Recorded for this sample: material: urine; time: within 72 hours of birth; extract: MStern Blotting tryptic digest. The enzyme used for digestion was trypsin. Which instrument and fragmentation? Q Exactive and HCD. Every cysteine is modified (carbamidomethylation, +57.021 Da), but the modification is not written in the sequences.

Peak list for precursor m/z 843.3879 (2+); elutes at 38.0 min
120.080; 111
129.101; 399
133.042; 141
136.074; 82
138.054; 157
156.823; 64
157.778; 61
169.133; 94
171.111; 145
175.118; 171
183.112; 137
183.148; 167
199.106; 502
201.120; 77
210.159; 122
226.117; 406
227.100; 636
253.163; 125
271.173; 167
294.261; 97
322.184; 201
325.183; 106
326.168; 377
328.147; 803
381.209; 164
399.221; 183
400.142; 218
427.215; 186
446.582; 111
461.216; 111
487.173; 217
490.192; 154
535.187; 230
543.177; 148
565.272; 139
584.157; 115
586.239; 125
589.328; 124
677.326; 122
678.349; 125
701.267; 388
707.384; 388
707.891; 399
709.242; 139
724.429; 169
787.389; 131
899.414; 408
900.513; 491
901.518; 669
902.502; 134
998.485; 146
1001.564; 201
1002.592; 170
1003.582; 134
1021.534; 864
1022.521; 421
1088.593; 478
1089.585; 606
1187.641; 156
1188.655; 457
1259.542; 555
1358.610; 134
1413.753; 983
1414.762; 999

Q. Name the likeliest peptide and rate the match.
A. TPEVTCVVVDVSHED [0.99]

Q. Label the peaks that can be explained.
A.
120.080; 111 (unknown)
129.101; 399 (unknown)
133.042; 141 (immonium C(cam))
136.074; 82 (unknown)
138.054; 157 (unknown)
156.823; 64 (unknown)
157.778; 61 (unknown)
169.133; 94 (unknown)
171.111; 145 (a2)
175.118; 171 (unknown)
183.112; 137 (unknown)
183.148; 167 (unknown)
199.106; 502 (b2)
201.120; 77 (unknown)
210.159; 122 (unknown)
226.117; 406 (unknown)
227.100; 636 (unknown)
253.163; 125 (unknown)
271.173; 167 (unknown)
294.261; 97 (unknown)
322.184; 201 (unknown)
325.183; 106 (unknown)
326.168; 377 (internal-PEV)
328.147; 803 (b3)
381.209; 164 (unknown)
399.221; 183 (a4)
400.142; 218 (y3)
427.215; 186 (b4)
446.582; 111 (unknown)
461.216; 111 (unknown)
487.173; 217 (y4)
490.192; 154 (internal-EVTC)
535.187; 230 (unknown)
543.177; 148 (unknown)
565.272; 139 (unknown)
584.157; 115 (unknown)
586.239; 125 (y5)
589.328; 124 (unknown)
677.326; 122 (unknown)
678.349; 125 (unknown)
701.267; 388 (y6)
707.384; 388 (unknown)
707.891; 399 (unknown)
709.242; 139 (unknown)
724.429; 169 (unknown)
787.389; 131 (unknown)
899.414; 408 (unknown)
900.513; 491 (unknown)
901.518; 669 (unknown)
902.502; 134 (unknown)
998.485; 146 (unknown)
1001.564; 201 (unknown)
1002.592; 170 (unknown)
1003.582; 134 (unknown)
1021.534; 864 (unknown)
1022.521; 421 (unknown)
1088.593; 478 (unknown)
1089.585; 606 (unknown)
1187.641; 156 (unknown)
1188.655; 457 (unknown)
1259.542; 555 (y11)
1358.610; 134 (y12)
1413.753; 983 (unknown)
1414.762; 999 (unknown)